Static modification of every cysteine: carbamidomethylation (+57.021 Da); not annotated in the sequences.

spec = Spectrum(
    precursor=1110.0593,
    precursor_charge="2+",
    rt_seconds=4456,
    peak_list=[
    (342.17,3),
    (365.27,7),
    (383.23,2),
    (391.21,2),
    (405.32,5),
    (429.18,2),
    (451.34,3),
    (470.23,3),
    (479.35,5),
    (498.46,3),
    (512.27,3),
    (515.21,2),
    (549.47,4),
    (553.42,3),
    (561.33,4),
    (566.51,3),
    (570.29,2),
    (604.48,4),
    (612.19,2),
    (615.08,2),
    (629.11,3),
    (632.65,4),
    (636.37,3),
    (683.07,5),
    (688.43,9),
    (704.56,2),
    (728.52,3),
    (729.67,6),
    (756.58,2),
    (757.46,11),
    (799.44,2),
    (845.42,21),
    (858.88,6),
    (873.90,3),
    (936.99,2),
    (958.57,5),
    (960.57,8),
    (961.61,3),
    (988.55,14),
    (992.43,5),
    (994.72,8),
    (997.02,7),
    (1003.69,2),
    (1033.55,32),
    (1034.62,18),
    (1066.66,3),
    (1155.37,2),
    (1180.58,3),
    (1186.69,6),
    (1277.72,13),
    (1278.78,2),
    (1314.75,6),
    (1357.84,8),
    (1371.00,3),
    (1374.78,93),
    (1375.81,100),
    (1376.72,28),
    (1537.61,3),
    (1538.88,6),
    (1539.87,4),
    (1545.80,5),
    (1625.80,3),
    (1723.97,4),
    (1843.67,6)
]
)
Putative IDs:
#1 LDAPVVSYPPFPGNEANYLR, probability 90%
Mods: none
Chemical formula: C103H151N25O30
Error: -0.8 ppm
Share of listed intensity explained: 57%
Bond coverage: 8 of 19
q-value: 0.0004
Protein match: Radial spoke head 6 homolog A (RSPH6A, A0A287AGL6)
Precursor neutral mass: 2218.104 Da
Order not fixed by the main ion series: L1-A3, P4-V5, V6-Y8, P12-E15, A16-N17, Y18-R20
Annotation: [(451.34, "y3"), (479.35, "b5-NH3"), (636.37, "y5"), (845.42, "b8"), (960.57, "y17^2"), (1033.55, "y9"), (1034.62, "y9 isotope"), (1180.58, "y10"), (1186.69, "b11"), (1277.72, "y11"), (1278.78, "y11 isotope"), (1374.78, "y12"), (1375.81, "y12 isotope"), (1723.97, "y15")]

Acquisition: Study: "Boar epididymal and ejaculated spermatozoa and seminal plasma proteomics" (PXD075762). Species sampled: Sus scrofa domesticus. Protein digestion was performed with trypsin. MS/MS on LTQ Orbitrap Velos, fragmentation by CID. Fragment masses are of low resolution, good to about 0.5 m/z.